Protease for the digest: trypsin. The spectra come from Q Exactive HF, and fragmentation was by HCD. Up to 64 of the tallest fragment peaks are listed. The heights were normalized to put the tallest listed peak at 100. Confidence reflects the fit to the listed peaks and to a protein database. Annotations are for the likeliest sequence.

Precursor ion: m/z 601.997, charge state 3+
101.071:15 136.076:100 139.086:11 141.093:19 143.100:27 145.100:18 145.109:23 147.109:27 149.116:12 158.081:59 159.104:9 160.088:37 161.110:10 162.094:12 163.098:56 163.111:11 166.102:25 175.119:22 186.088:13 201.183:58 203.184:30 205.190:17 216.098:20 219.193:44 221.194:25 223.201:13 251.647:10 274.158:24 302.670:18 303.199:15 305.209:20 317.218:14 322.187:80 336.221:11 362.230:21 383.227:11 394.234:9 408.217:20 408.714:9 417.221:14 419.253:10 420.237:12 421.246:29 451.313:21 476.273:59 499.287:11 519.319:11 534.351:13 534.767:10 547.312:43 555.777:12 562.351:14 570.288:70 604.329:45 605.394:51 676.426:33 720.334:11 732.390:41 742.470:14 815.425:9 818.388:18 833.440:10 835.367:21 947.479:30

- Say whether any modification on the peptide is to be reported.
  Yes, this peptide carries an iTRAQ 8-plex tag on the N-terminus and an iTRAQ 8-plex tag on K12.

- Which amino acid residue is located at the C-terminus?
  K, lysine.

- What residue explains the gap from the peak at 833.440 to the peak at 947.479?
  Taking the difference yields 114.039, in agreement with asparagine (N), residue mass 114.043.

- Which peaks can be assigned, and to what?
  [(101.07, "imm. Q"), (136.08, "imm. Y"), (303.20, "y3-H2O²⁺"), (305.21, "whole tag"), (362.23, "b1"), (451.31, "y1"), (476.27, "b2"), (519.32, "a3"), (534.35, "y2-H2O"), (547.31, "b3"), (604.33, "b4"), (605.39, "y3-H2O"), (676.43, "y4-H2O"), (732.39, "b5"), (815.43, "b6-H2O"), (833.44, "b6"), (947.48, "b7")]

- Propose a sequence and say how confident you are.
  (+304.21)-GNAGQTNYAATK(+304.21)
How sure: near certain

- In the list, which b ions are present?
  b1, b2, b3, b4, b5, b6 and b7.

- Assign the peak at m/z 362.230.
  m/z 362.230, ion b1, the first residue (G), charge 1+.

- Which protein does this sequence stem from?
  PHA-specific acetoacetyl-CoA reductase (phaB, B0JWU0), residues 138 to 149.

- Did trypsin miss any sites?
  None were missed.